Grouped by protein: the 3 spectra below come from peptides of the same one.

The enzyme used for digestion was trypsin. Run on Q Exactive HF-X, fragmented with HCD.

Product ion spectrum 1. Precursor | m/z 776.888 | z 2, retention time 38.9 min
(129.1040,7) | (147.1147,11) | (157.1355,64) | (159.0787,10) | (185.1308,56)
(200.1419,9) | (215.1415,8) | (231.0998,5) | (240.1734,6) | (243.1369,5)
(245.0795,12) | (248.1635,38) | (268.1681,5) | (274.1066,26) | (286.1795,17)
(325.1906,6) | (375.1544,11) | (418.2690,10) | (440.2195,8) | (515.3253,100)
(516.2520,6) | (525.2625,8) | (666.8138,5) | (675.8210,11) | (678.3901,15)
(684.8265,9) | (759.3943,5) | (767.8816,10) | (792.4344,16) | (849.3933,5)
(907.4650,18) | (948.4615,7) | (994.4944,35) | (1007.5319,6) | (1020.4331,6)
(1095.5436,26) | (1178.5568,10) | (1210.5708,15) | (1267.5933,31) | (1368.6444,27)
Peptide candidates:
#1 ALTGDTSDNYPGITK | confident
Explained peaks: [(515.3253, "y5"), (157.1355, "a2"), (185.1308, "b2"), (248.1635, "y2"), (994.4944, "y9"), (1267.5933, "y12"), (1368.6444, "y13"), (274.1066, "internal-TGD"), (1095.5436, "y10"), (907.4650, "y8"), (286.1795, "b3"), (792.4344, "y7"), (1210.5708, "y11"), (678.3901, "y6"), (375.1544, "internal-TGDT"), (675.8210, "y13-H2O++"), (147.1147, "y1"), (159.0787, "internal-TG"), (418.2690, "y4"), (767.8816, "p-H2O++"), (684.8265, "y13++"), (215.1415, "internal-LT"), (440.2195, "b5-H2O"), (129.1040, "y1-H2O"), (325.1906, "b4-H2O"), (1020.4331, "b10-H2O"), (268.1681, "b3-H2O")]

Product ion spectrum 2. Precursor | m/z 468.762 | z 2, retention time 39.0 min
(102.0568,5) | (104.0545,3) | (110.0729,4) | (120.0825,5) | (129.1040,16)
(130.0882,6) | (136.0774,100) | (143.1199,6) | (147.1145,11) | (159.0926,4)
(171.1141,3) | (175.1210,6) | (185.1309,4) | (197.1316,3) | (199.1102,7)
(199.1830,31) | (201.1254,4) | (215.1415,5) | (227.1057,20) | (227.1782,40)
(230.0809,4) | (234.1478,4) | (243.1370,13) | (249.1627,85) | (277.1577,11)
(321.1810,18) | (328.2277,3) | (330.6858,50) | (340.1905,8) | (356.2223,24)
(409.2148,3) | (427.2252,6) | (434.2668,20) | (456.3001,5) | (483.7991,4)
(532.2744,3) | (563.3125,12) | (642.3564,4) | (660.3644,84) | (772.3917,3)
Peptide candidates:
#1 YLPEISSK | confident
Explained peaks: [(136.0774, "imm(Y)"), (249.1627, "a2"), (660.3644, "y6"), (330.6858, "y6++"), (434.2668, "y4"), (227.1057, "internal-PE"), (321.1810, "y3"), (129.1040, "y1-H2O"), (243.1370, "internal-EI"), (563.3125, "y5"), (277.1577, "b2"), (147.1145, "y1"), (340.1905, "internal-LPE"), (199.1102, "internal-PE-CO"), (427.2252, "internal-PEIS"), (130.0882, "y1-NH3"), (102.0568, "imm(E)"), (215.1415, "internal-EI-CO"), (642.3564, "y6-H2O"), (234.1478, "y2"), (201.1254, "internal-IS"), (772.3917, "b7-H2O")]

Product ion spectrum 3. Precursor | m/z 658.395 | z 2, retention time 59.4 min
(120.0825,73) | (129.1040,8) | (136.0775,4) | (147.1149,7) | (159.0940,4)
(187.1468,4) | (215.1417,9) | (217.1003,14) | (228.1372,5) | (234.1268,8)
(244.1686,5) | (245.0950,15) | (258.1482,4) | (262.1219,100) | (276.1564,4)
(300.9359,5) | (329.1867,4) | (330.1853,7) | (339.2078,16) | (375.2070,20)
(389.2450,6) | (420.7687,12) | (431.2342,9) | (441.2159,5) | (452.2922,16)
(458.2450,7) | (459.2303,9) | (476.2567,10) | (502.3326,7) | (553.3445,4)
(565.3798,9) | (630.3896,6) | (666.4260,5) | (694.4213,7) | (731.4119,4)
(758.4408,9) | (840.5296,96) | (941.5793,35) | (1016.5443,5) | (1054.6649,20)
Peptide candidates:
#1 FNLTPLQIIEK | confident
Explained peaks: [(262.1219, "b2"), (840.5296, "y7"), (120.0825, "imm(F)"), (941.5793, "y8"), (375.2070, "b3"), (1054.6649, "y9"), (339.2078, "internal-PLQ"), (452.2922, "internal-PLQI"), (245.0950, "b2-NH3"), (420.7687, "y7++"), (476.2567, "b4"), (459.2303, "b4-NH3"), (215.1417, "internal-LT"), (565.3798, "internal-PLQII"), (129.1040, "y1-H2O"), (234.1268, "a2"), (147.1149, "y1"), (458.2450, "b4-H2O"), (502.3326, "y4"), (694.4213, "internal-PLQIIE"), (389.2450, "y3"), (630.3896, "y5"), (228.1372, "internal-NL"), (276.1564, "y2"), (258.1482, "y2-H2O"), (187.1468, "internal-LT-CO"), (329.1867, "internal-NLT")]

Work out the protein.
DNA polymerase I (polA, A0AB35FX16, Leuconostoc gelidum).

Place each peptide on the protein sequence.
FNLTPLQIIEK (175-185), ALTGDTSDNYPGITK (187-201), YLPEISSK (789-796).

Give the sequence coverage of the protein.
34 out of 893 residues (4%).